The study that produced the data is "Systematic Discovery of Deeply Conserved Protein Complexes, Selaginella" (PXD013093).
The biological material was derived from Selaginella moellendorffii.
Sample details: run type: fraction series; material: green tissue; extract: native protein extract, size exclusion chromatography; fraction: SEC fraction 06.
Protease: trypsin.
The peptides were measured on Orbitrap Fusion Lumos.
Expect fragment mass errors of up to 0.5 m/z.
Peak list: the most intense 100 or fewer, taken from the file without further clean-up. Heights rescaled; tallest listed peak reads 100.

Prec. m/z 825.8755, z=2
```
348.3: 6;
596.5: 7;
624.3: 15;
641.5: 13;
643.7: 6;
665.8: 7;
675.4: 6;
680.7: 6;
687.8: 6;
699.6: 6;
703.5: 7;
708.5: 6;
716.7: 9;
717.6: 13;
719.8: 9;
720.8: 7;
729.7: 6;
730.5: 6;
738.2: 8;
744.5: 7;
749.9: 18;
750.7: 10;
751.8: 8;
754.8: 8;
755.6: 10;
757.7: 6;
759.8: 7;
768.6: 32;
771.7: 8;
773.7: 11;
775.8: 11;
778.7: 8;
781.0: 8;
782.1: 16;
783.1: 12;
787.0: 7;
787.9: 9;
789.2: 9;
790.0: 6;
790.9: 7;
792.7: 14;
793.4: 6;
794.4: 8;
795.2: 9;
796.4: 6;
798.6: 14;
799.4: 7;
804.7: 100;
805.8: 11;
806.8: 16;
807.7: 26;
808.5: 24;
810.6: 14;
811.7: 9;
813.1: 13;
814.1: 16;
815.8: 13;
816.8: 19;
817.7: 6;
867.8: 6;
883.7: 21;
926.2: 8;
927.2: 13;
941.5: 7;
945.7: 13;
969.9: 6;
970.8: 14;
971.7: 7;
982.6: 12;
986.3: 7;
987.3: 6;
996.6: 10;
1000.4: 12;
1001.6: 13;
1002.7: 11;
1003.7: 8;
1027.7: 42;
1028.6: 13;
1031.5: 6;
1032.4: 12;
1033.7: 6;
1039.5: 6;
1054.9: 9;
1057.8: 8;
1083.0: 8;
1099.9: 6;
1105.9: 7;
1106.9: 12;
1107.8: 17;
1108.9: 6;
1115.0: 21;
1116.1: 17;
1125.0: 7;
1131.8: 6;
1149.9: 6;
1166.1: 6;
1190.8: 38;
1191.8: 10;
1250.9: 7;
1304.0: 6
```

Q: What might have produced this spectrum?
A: FAEIYGSDPDFYAR
Assignment confidence: 0.99

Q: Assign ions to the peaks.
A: 970.8 y8 | 1027.7 y9 +G | 1190.8 y10 +Y | 1304.0 y11 +I | 348.3 b3 +FAE | 596.5 a5 | 768.6 y6 or b7 | 883.7 y7 or b8 | 971.7 y8 isotope | 1028.6 y9 isotope | 1191.8 y10 isotope

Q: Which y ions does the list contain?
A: y8, y9, y10 and y11.